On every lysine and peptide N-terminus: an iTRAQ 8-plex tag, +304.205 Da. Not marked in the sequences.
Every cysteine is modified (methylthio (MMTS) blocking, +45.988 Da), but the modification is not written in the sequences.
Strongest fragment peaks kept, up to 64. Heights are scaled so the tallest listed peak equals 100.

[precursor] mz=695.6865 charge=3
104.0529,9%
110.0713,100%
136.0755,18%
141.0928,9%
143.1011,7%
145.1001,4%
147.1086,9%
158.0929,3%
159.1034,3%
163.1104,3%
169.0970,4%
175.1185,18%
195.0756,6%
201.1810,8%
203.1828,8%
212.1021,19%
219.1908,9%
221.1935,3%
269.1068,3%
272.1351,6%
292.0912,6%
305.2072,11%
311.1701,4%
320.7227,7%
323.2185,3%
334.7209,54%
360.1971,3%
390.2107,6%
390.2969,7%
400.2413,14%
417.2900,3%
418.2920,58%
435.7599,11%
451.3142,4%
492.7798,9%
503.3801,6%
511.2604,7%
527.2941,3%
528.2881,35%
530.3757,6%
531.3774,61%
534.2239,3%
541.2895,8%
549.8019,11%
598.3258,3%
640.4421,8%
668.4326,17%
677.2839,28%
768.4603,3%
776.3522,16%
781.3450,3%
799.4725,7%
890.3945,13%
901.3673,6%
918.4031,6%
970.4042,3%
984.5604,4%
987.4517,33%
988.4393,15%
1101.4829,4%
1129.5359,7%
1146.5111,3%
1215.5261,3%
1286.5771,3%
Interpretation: LLHMANNPNVCPAANR (0.99)
Theoretical neutral mass: 2084.0385 Da | Error: -0.4 ppm | Backbone bonds with an ion: 13 of 15 | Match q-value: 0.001
Annotation:
104.0529,9% "imm M"
110.0713,100% "imm H"
136.0755,18% "?"
141.0928,9% "?"
143.1011,7% "?"
145.1001,4% "?"
147.1086,9% "?"
158.0929,3% "y1-NH3+"
159.1034,3% "?"
163.1104,3% "?"
169.0970,4% "int PA"
175.1185,18% "y1+"
195.0756,6% "?"
201.1810,8% "?"
203.1828,8% "?"
212.1021,19% "int NP"
219.1908,9% "?"
221.1935,3% "?"
269.1068,3% "int HM"
272.1351,6% "y2-NH3+"
292.0912,6% "?"
305.2072,11% "?"
311.1701,4% "int PNV"
320.7227,7% "?"
323.2185,3% "?"
334.7209,54% "b3++"
360.1971,3% "y3+"
390.2107,6% "?"
390.2969,7% "a1+"
400.2413,14% "b4++"
417.2900,3% "?"
418.2920,58% "b1+"
435.7599,11% "b5++"
451.3142,4% "?"
492.7798,9% "b6++"
503.3801,6% "a2+"
511.2604,7% "y5-NH3+"
527.2941,3% "?"
528.2881,35% "y5+"
530.3757,6% "?"
531.3774,61% "b2+"
534.2239,3% "?"
541.2895,8% "b7-NH3++"
549.8019,11% "b7++"
598.3258,3% "b8++"
640.4421,8% "a3+"
668.4326,17% "b3+"
677.2839,28% "y6+"
768.4603,3% "?"
776.3522,16% "y7+"
781.3450,3% "?"
799.4725,7% "b4+"
890.3945,13% "y8+"
901.3673,6% "?"
918.4031,6% "?"
970.4042,3% "y9-NH3+"
984.5604,4% "b6+"
987.4517,33% "y9+"
988.4393,15% "?"
1101.4829,4% "y10+"
1129.5359,7% "?"
1146.5111,3% "?"
1215.5261,3% "y11+"
1286.5771,3% "y12+"

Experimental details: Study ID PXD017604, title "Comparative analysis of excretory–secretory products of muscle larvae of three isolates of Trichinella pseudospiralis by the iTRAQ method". Species sampled: Trichinella pseudospiralis. Excretory-secretory products of muscle larvae from three geographic isolates of Trichinella pseudospiralis (Russia, USA, Australia) were compared by iTRAQ-based quantitative proteomics. Each isolate was labelled with two iTRAQ channels, and all six were pooled, so every run holds all isolates. Sample conditions: material: excretory-secretory products of muscle larvae; time: muscle larva stage; isolates mixed: USA, Australia, Russia (2 channels each). Peptides were generated by digestion with trypsin. Spectrometer: Q Exactive.